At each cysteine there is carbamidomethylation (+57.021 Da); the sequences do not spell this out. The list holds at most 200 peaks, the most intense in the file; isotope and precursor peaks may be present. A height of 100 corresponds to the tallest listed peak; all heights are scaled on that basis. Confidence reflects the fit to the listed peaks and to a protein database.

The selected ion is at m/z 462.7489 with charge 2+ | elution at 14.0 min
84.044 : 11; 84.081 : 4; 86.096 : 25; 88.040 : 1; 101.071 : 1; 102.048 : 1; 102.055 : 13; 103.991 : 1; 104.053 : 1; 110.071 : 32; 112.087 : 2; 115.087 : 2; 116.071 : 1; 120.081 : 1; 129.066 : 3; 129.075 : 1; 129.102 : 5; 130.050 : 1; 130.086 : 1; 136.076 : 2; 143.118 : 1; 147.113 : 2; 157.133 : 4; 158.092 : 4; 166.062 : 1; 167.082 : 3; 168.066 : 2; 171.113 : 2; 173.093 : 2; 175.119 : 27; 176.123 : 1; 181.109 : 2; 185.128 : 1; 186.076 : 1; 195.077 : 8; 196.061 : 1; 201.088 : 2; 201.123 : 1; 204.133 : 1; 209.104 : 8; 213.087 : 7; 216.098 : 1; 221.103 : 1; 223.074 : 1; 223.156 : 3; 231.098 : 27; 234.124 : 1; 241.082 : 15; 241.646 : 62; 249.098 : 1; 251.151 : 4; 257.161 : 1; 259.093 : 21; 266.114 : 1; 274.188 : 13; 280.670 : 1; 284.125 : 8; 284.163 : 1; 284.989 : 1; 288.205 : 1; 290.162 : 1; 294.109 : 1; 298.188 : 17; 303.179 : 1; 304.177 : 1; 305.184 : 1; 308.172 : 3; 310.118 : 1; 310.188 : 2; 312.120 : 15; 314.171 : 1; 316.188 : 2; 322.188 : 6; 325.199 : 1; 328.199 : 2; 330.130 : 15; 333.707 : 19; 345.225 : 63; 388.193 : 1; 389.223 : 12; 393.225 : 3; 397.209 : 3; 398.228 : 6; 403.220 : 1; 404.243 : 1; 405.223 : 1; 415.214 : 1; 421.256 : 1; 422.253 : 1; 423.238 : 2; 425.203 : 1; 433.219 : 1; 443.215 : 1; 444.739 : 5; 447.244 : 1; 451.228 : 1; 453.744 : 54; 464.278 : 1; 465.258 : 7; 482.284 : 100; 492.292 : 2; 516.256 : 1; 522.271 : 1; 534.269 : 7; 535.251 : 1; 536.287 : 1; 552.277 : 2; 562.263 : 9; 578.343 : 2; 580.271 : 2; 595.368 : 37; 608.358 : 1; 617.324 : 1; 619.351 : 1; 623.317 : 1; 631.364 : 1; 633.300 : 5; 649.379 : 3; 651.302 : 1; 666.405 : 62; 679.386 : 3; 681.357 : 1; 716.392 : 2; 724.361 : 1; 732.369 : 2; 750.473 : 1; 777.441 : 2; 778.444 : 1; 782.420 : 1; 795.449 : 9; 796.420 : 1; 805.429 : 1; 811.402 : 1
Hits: {"EEALHAVR": "secure, 99%"}
Formula: C39H65N13O13; Theoretical neutral mass: 923.4825 Da; Mass error: +0.8 ppm; Share of listed intensity explained: 85%; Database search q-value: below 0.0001; Source protein: RNA recognition motif-containing protein (TGME49_321500, S8FBK6); Organism: Toxoplasma gondii; Stretches of unproven order: none
Fragment ions: Imm-E-H2O (84.044); Imm-L/I (86.096); a1+ (102.055); Imm-H (110.071); Imm-R-NH3 (112.087); int. AV-CO (143.118); int. AL-CO (157.133); y1-NH3+ (158.092); int. AV (171.113); int. EA-CO (173.093); y1+ (175.119); y1+ iso1 (176.123); int. HA-CO (181.109); int. AL (185.128); int. EA (201.088); int. HA (209.104); int. LH-CO (223.156); a2+ (231.098); b2-H2O+ (241.082); y4++ (241.646); int. LH (251.151); y2-NH3+ (257.161); b2+ (259.093); y2+ (274.188); y5++ (298.188); int. HAV (308.172); b3-H2O+ (312.120); int. EAL (314.171); int. ALH (322.188); y3-NH3+ (328.199); b3+ (330.130); y6++ (333.707); y3+ (345.225); y7-H2O++ (389.223); int. ALHA (393.225); y7++ (398.228); int. LHAV (421.256); b4-H2O+ (425.203); b4+ (443.215); int. EALH (451.228); precursor-H2O++ (453.744); y4-NH3+ (465.258); y4+ (482.284); a5+ (552.277); b5-H2O+ (562.263); y5-NH3+ (578.343); b5+ (580.271); y5+ (595.368); b6-H2O+ (633.300); y6-NH3+ (649.379); y6+ (666.405); b7-H2O+ (732.369); y7-H2O+ (777.441); y7-H2O+ iso1 (778.444); y7+ (795.449)

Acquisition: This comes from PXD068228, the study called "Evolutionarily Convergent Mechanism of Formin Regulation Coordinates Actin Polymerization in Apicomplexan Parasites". Organism of origin: Toxoplasma gondii ME49. For digestion, trypsin was used. The mass spectrometer used for acquisition was Orbitrap Eclipse.